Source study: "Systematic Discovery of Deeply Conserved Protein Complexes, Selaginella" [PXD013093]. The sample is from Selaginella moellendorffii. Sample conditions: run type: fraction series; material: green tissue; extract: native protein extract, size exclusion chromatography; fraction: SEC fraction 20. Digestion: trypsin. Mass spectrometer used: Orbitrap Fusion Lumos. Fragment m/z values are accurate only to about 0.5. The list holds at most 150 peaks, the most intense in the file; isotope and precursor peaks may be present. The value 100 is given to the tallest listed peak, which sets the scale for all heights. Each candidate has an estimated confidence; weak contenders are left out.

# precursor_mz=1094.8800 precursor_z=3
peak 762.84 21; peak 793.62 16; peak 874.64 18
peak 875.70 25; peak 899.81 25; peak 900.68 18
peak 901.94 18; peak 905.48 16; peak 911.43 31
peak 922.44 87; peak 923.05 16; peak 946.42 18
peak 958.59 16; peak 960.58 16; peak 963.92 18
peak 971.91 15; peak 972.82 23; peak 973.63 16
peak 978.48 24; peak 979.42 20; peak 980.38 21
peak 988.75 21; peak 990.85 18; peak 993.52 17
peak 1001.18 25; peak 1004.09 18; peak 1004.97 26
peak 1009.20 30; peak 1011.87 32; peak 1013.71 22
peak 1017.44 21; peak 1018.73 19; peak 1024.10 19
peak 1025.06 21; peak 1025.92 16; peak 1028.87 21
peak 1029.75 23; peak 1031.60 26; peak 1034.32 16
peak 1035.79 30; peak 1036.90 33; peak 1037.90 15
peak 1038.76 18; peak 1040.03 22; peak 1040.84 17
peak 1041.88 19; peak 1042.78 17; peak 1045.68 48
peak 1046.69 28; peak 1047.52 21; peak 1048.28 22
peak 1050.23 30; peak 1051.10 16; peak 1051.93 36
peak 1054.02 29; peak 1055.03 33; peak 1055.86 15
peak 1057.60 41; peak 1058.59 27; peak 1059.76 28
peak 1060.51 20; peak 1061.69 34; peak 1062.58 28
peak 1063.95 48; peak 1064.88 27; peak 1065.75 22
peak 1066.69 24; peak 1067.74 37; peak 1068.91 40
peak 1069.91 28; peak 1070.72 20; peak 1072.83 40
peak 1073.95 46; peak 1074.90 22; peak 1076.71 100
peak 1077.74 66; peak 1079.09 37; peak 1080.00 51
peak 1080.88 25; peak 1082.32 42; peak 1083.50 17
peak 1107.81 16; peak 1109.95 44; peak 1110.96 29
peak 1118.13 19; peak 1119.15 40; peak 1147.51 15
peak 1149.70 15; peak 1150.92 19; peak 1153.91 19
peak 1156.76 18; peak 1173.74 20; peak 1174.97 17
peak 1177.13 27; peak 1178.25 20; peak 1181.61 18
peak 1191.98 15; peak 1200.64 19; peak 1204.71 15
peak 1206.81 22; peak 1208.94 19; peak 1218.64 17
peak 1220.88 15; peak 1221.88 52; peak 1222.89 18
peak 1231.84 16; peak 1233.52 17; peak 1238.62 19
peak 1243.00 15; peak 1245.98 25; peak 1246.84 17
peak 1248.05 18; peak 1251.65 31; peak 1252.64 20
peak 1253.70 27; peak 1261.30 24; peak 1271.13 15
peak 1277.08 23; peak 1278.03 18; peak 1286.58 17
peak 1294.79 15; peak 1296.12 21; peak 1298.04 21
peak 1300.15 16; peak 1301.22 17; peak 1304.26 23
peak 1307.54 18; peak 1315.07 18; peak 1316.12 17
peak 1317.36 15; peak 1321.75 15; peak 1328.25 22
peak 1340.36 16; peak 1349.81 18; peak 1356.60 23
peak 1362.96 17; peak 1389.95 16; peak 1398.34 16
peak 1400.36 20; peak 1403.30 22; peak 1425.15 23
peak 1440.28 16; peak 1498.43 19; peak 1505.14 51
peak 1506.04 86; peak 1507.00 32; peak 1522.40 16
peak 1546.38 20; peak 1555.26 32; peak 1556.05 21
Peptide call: HVLVVVDPADYPTVLDSLQGELENDEM(ox)IR (0.95)
Mass error: +1.7 ppm
Explained intensity: 14%
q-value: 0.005
From protein: MGS-like domain-containing protein (SELMODRAFT_129214, D8T0D4)
Taxon: Selaginella moellendorffii
Measured neutral mass: 3281.618 Da
Fragment ions:
  793.62 y6
  911.43 b17^2
  922.44 y7
  1035.79 y8
  1045.68 b10
  1046.69 b10 isotope
  1221.88 y10
  1222.89 y10 isotope
  1245.98 b23^2
  1261.30 y22^2
  1349.81 y11
  1498.43 b27^2
  1506.04 b14
  1507.00 b14 isotope